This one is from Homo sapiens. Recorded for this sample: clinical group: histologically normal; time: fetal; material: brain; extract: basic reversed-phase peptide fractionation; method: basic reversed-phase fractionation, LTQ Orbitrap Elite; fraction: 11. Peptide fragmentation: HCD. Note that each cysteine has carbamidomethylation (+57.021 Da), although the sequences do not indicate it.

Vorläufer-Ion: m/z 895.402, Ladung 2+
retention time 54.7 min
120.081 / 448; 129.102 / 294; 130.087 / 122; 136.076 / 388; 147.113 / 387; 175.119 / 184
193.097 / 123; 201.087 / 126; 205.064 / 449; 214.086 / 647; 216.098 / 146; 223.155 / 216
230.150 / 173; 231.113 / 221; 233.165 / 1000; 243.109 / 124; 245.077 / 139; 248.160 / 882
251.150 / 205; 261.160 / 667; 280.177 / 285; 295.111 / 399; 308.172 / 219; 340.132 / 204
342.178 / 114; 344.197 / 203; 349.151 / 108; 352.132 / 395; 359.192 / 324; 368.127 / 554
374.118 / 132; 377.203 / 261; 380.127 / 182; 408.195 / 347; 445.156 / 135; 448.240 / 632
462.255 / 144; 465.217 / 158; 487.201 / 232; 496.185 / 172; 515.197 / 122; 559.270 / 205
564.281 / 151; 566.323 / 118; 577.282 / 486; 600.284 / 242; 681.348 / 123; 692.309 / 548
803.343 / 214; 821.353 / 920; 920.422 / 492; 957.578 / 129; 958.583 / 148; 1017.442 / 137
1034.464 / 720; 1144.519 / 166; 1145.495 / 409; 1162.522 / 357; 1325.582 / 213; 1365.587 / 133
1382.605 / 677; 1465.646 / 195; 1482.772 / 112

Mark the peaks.
y1 +K 147.113
y2 +T 248.160
y3 +E 377.203
y4 +A 448.240
y5 +E 577.282
y6 +D 692.309
y7 +E 821.353
y8 +V 920.422
y9 +N 1034.464
y10 +Q 1162.522
y11 +Y 1325.582
y12 +G 1382.605
b2 +IF 261.160
b3 +M[+15.9949] 408.195
b4 +G 465.217
y1-H2O 129.102
y1-NH3 130.087
y2-H2O 230.150
y3-H2O 359.192
y5-H2O 559.270
y7-H2O 803.343
y9-NH3 1017.442
y10-H2O 1144.519
y10-NH3 1145.495
y12-NH3 1365.587
y13-CH4SO 1465.646
b3-CH4SO 344.197
b5-CH4SO 564.281
a2 233.165
internal EA 201.087
internal M[+15.9949]G 205.064
internal QN 243.109
internal ED 245.077
internal FM[+15.9949] 295.111
internal QNV 342.178
internal GYQ 349.151
internal FM[+15.9949]G 352.132
internal M[+15.9949]GY 368.127
internal EDE 374.118
internal EDEA 445.156
internal M[+15.9949]GYQ 496.185
internal FM[+15.9949]GY 515.197
F immonium 120.081
Y immonium 136.076

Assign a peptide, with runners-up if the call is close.
IFM[+15.9949]GYQNVEDEAETK [near certain, 99%]

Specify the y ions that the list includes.
y1, y2, y3, y4, y5, y6, y7, y8, y9, y10, y11 and y12.

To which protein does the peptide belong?
Paralemmin-1 (PALM, O75781), residues 301 to 315.